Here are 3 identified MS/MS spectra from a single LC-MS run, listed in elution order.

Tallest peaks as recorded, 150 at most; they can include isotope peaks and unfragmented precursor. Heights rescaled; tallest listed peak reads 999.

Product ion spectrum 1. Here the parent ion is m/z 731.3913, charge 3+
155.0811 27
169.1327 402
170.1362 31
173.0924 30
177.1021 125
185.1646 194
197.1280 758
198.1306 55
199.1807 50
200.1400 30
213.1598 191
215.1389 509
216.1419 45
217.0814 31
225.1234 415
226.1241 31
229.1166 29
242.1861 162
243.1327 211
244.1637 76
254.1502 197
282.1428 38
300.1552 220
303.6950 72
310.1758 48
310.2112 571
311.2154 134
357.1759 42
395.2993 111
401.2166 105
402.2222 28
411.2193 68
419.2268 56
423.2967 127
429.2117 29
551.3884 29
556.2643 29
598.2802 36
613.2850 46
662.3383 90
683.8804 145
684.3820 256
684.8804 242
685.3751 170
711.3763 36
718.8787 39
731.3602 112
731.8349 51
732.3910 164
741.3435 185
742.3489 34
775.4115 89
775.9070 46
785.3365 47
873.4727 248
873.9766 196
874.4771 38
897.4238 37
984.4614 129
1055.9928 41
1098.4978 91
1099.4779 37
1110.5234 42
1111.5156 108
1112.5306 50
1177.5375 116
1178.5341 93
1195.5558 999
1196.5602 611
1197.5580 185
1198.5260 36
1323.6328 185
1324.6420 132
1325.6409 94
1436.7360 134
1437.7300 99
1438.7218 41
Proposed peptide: ELGFPVIIKPNSGVGASDTYK
How sure: very high
Theoretical neutral mass: 2191.1525 Da | Error: -0.2 ppm | Taxon: Streptococcus mutans | Stretches of unproven order: E1-L2, P5-V6, G13-V14, G15-A16, S17-D18, Y20-K21
Assigned peaks: 169.1327 is int. PV-CO, 170.1362 is int. PV-CO M+1, 185.1646 is int. VI-CO, 197.1280 is int. PV, 198.1306 is int. PV M+1, 213.1598 is int. VI, 215.1389 is a2, 216.1419 is a2 M+1, 217.0814 is int. DT, 225.1234 is b2-H2O, 226.1241 is b2-H2O M+1, 242.1861 is int. IK, 243.1327 is b2, 282.1428 is b3-H2O, 300.1552 is b3, 310.1758 is y2, 310.2112 is int. PVI, 311.2154 is int. PVI M+1, 401.2166 is int. GFPV, 402.2222 is int. GFPV M+1, 411.2193 is y3, 423.2967 is int. PVII, 429.2117 is b4-H2O, 551.3884 is int. PVIIK, 598.2802 is y12^2+, 613.2850 is y5, 662.3383 is y13^2+, 718.8787 is y14^2+, 741.3435 is y7, 742.3489 is y7 M+1, 775.4115 is y15^2+, 775.9070 is y15^2+ M+1, 873.4727 is y17^2+, 873.9766 is y17^2+ M+1, 874.4771 is y17^2+ M+2, 897.4238 is y9, 984.4614 is y10, 1098.4978 is y11, 1177.5375 is y12-H2O, 1178.5341 is y12-H2O M+1, 1195.5558 is y12, 1196.5602 is y12 M+1, 1197.5580 is y12 M+2, 1323.6328 is y13, 1324.6420 is y13 M+1, 1325.6409 is y13 M+2, 1436.7360 is y14, 1437.7300 is y14 M+1, 1438.7218 is y14 M+2

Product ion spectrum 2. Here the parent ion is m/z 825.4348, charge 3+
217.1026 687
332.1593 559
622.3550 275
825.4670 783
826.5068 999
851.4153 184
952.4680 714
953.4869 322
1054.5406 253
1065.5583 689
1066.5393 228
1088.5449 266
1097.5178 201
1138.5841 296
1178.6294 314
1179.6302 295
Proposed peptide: KAPAYLTDLDHALITNDYQLAK
How sure: high
Theoretical neutral mass: 2473.2853 Da | Error: -1.1 ppm | Taxon: Streptococcus mutans | Stretches of unproven order: K1-D10, H11-A12, N16-D17, Y18-K22
Assigned peaks: 332.1593 is int. PAY, 622.3550 is y5, 851.4153 is y7, 952.4680 is y8, 1065.5583 is y9, 1088.5449 is b10, 1178.6294 is y10, 1179.6302 is y10 M+1

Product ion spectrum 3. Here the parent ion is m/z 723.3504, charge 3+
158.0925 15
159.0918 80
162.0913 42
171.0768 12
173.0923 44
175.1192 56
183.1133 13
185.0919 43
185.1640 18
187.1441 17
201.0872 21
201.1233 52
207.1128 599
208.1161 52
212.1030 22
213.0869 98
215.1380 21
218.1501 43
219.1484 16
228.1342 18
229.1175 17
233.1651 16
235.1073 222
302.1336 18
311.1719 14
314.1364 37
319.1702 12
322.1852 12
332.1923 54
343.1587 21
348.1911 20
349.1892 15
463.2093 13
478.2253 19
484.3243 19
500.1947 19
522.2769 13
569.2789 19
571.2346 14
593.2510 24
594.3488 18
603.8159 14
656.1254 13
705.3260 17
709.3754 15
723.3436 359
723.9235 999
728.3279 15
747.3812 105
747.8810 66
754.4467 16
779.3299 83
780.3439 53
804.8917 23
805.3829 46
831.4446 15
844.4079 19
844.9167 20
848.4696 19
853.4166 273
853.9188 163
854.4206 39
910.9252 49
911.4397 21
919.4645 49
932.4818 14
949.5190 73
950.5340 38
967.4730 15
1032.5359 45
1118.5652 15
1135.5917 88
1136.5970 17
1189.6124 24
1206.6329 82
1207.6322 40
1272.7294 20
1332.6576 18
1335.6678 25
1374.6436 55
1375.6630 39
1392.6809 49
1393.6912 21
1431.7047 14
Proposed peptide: SFLDPDTGEAWTNRFVNAK
How sure: very high
Theoretical neutral mass: 2167.0334 Da | Error: -1.9 ppm | Stretches of unproven order: S1-F2, N13-V16, A18-K19
Assigned peaks: 159.0918 is imm. W, 173.0923 is int. EA-CO, 185.0919 is int. DP-CO, 201.0872 is int. EA, 201.1233 is y2-NH3, 207.1128 is a2, 208.1161 is a2 M+1, 213.0869 is int. DP, 218.1501 is y2, 229.1175 is int. LD, 235.1073 is b2, 314.1364 is int. PDT, 332.1923 is y3, 348.1911 is b3, 500.1947 is int. PDTGE, 571.2346 is int. PDTGEA, 603.8159 is y10^2+, 747.3812 is y13^2+, 747.8810 is y13^2+ M+1, 804.8917 is y14^2+, 831.4446 is y7-NH3, 844.4079 is y15-H2O^2+, 844.9167 is y15-H2O^2+ M+1, 848.4696 is y7, 853.4166 is y15^2+, 853.9188 is y15^2+ M+1, 854.4206 is y15^2+ M+2, 910.9252 is y16^2+, 932.4818 is y8-NH3, 949.5190 is y8, 967.4730 is y17^2+, 1118.5652 is y9-NH3, 1135.5917 is y9, 1136.5970 is y9 M+1, 1189.6124 is y10-NH3, 1206.6329 is y10, 1207.6322 is y10 M+1, 1335.6678 is y11, 1392.6809 is y12, 1393.6912 is y12 M+1

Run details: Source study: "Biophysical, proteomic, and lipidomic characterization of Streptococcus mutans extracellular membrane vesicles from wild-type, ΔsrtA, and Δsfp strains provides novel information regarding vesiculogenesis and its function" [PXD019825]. The specimen is from Streptococcus mutans serotype C. Digestion protease: trypsin. The instrument used was Q Exactive HF.